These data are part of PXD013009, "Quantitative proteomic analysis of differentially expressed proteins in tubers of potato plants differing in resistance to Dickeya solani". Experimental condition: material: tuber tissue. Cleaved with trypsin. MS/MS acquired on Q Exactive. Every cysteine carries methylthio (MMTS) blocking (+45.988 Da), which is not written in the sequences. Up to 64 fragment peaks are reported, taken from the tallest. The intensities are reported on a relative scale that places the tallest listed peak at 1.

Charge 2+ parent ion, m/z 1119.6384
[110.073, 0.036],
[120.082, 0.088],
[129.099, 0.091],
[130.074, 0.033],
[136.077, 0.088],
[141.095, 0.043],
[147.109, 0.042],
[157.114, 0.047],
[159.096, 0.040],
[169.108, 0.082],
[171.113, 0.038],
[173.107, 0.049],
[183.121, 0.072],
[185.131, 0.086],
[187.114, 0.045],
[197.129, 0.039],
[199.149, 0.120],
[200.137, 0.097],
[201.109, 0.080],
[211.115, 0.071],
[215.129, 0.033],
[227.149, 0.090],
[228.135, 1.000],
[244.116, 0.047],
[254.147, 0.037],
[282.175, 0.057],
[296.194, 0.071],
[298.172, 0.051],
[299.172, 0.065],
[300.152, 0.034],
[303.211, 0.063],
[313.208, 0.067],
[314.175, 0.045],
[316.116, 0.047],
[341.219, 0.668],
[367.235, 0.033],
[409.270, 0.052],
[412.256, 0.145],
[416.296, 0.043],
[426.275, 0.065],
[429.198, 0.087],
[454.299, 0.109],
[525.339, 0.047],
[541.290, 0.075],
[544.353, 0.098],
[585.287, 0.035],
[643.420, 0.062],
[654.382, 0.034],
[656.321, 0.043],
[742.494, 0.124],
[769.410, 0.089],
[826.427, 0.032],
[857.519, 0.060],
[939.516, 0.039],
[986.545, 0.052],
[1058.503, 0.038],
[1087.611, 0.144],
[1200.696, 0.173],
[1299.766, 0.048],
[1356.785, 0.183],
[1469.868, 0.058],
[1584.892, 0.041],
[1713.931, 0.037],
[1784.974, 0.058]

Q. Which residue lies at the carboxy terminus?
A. K (lysine).

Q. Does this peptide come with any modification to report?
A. None.

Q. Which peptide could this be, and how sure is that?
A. INIIAEDLGVITEDVVQLRK, probability 99%

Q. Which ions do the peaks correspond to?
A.
m/z 171.113: internal LG
m/z 200.137: a2
m/z 228.135: b2
m/z 303.211: y2
m/z 316.116: internal AED
m/z 341.219: b3
m/z 412.256: internal NIIA
m/z 416.296: y3
m/z 429.198: internal IAED
m/z 454.299: b4
m/z 525.339: b5
m/z 544.353: y4
m/z 643.420: y5
m/z 654.382: b6
m/z 742.494: y6
m/z 769.410: b7
m/z 857.519: y7
m/z 939.516: b9
m/z 1087.611: y9
m/z 1200.696: y10
m/z 1299.766: y11
m/z 1356.785: y12
m/z 1469.868: y13
m/z 1584.892: y14
m/z 1713.931: y15
m/z 1784.974: y16

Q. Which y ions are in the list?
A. y2, y3, y4, y5, y6, y7, y9, y10, y11, y12, y13, y14, y15 and y16.

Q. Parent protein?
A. 4-alpha-glucanotransferase, chloroplastic/amyloplastic (DPEP, Q06801), residues 415 to 434; the same sequence is also encoded elsewhere (other genes: 2).

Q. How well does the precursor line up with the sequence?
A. A theoretical m/z of 1119.6388 puts the error at -0.4 ppm.